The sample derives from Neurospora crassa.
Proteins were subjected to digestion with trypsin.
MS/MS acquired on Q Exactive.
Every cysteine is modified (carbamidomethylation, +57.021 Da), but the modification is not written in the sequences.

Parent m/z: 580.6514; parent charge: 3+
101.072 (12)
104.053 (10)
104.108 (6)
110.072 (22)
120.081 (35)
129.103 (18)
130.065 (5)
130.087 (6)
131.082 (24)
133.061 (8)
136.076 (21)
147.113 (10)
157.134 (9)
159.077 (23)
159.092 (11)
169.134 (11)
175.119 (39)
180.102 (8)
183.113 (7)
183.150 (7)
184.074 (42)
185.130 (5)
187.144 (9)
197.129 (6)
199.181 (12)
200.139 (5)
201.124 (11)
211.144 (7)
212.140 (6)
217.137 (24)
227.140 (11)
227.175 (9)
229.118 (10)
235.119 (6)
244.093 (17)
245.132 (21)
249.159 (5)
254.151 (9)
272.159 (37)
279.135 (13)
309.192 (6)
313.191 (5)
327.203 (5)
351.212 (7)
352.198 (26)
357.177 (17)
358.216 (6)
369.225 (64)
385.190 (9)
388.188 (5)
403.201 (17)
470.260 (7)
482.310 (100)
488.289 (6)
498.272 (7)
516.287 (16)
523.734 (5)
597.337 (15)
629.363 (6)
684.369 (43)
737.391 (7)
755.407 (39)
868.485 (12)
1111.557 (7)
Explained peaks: 175.119 = y1 | 369.225 = y3 | 482.310 = y4 | 597.337 = y5 | 684.369 = y6 | 755.407 = y7 | 868.485 = y8 | 159.077 = b2 | 272.159 = b3 | 403.201 = b4 | 516.287 = b5 | 629.363 = b6 | 351.212 = y3-H2O | 352.198 = y3-NH3 | 737.391 = y7-H2O | 254.151 = b3-H2O | 385.190 = b4-H2O | 498.272 = b5-H2O | 131.082 = a2 | 488.289 = a5 | 157.134 = internal AL-CO | 183.150 = internal LP-CO | 185.130 = internal AL | 199.181 = internal LL-CO | 201.124 = internal LD-CO | 211.144 = internal LP | 217.137 = internal LM-CO | 227.175 = internal LL | 229.118 = internal LD | 244.093 = internal DQ | 245.132 = internal LM | 357.177 = internal LDQ | 358.216 = internal LML | 470.260 = internal LLDQ | 101.072 = imm(Q) | 104.053 = imm(M)
Suggested sequence: SALMLLDQLASDLPPR
Assignment confidence: 0.99
Alternative assignments: none
Precursor mass error: +2.1 ppm; Share of listed intensity explained: 69%; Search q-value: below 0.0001; Protein match: Karyopherin Kap123 (NCU05650, Q7S610); Protein positions: 323-338; Organism: Neurospora crassa; Neutral mass: 1738.932 Da; Residues the ladder does not order: S1-A2, D7-Q8